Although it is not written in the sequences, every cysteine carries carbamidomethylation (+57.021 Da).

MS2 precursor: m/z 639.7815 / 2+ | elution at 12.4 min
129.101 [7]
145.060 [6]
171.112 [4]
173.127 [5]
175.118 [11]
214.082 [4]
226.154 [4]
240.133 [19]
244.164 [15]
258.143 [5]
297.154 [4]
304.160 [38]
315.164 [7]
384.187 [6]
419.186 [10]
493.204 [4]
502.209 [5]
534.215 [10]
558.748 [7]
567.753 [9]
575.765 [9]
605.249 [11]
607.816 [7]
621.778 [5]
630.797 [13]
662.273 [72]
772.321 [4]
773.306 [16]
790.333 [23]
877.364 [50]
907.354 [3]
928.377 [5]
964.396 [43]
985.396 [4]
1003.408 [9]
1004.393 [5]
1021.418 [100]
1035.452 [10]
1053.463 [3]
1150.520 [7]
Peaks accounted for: y1 +R 175.118, y2 +E 304.160, y3 +D 419.186, y4 +D 534.215, y5 +A 605.249, y6 +G 662.273, y7 +Q 790.333, y8 +S 877.364, y9 +S 964.396, y10 +G 1021.418, y11^2 +L 567.753, b2 +GS 145.060, b3 +L 258.143, b4 +G 315.164, y7-H2O 772.321, y7-NH3 773.306, y10-H2O 1003.408, y10-NH3 1004.393, y10-H2O^2 502.209, y11-H2O^2 558.748, b3-H2O 240.133, b4-H2O 297.154, b5-H2O 384.187, int LG 171.112
Putative peptide: GSLGSSQGADDER (confidence 99%)
Molecular formula: C48H79N17O24; Theoretical neutral mass: 1277.5484 Da; Intensity explained: 82%; Protein: AP2 domain transcription factor AP2XII-1 (AP2XII1, S8EQW3); Protein's organism: Toxoplasma gondii; Measured neutral mass: 1277.548 Da; Order not fixed by the main ion series: G1-S2

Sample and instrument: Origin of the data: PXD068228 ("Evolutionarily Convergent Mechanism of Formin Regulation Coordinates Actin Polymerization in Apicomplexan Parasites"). In terms of species, the sample is from Toxoplasma gondii ME49. The peptides come from proteins digested with trypsin. Source instrument: Orbitrap Eclipse.